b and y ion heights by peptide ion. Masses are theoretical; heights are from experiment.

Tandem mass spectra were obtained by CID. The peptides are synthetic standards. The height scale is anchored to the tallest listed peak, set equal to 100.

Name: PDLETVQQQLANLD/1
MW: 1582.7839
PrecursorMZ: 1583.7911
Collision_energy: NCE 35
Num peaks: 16
455.214 1 b4
556.261 2 b5
655.330 2 b6
673.352 1 y6
783.388 8 b7
801.410 3 y7
911.447 15 b8
929.469 8 y8
1028.537 1 y9
1039.505 14 b9
1129.585 1 y10
1152.589 22 b10
1223.627 31 b11
1337.670 31 b12
1371.711 2 y12
1450.754 100 b13

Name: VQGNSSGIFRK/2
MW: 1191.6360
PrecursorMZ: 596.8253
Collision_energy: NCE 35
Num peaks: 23
228.134 24 b2
285.156 5 b3
303.214 5 y2
354.214 2 y6++
397.730 2 y7++
399.199 6 b4
450.282 22 y3
454.751 6 y8++
483.262 56 y9++
486.231 3 b5
523.773 6 b10++
547.291 53 y10++
563.366 6 y4
573.263 5 b6
620.388 20 y5
707.420 23 y6
743.368 3 b8
794.452 26 y7
890.437 6 b9
908.495 11 y8
965.516 100 y9
1046.538 10 b10
1093.575 2 y10

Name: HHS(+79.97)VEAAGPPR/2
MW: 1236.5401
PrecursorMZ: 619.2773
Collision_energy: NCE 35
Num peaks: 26
175.119 2 y1
272.172 5 y2
275.125 85 b2
349.185 1 y7++
369.224 25 y3
398.719 2 y8++
406.658 3 b7++
426.246 33 y4
435.169 4 b8++
442.123 7 b3
482.218 3 y9++
483.695 8 b9++
497.283 18 y5
532.221 16 b10++
541.192 19 b4
550.748 100 y10++
568.320 41 y6
670.234 18 b5
697.363 37 y7
741.272 12 b6
796.431 47 y8
812.309 17 b7
869.330 15 b8
963.430 66 y9
966.383 4 b9
1063.436 4 b10

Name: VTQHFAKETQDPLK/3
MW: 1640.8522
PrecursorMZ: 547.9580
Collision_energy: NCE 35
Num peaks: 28
201.123 4 b2
260.197 3 y2
357.250 90 y3
406.724 4 b7++
466.241 5 b4
471.246 7 b8++
472.277 6 y4
479.764 5 y8++
515.282 27 y9++
521.769 6 b9++
585.799 6 b10++
588.817 9 y10++
600.335 5 y5
613.309 7 b5
643.312 100 b11++
657.346 20 y11++
684.346 14 b6
691.839 2 b12++
701.383 12 y6
721.375 46 y12++
748.381 19 b13++
771.899 48 y13++
812.441 7 b7
830.425 10 y7
941.484 1 b8
958.520 3 y8
1029.557 1 y9
1176.626 1 y10

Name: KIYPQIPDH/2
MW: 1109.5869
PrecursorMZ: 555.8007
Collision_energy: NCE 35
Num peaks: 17
156.077 1 y1
242.186 8 b2
271.104 5 y2
353.680 9 y6++
368.156 72 y3
405.250 29 b3
435.211 10 y7++
481.241 16 y4
502.302 10 b4
609.299 3 y5
630.361 5 b5
706.352 100 y6
743.445 64 b6
840.498 2 b7
869.415 58 y7
955.525 23 b8
982.499 25 y8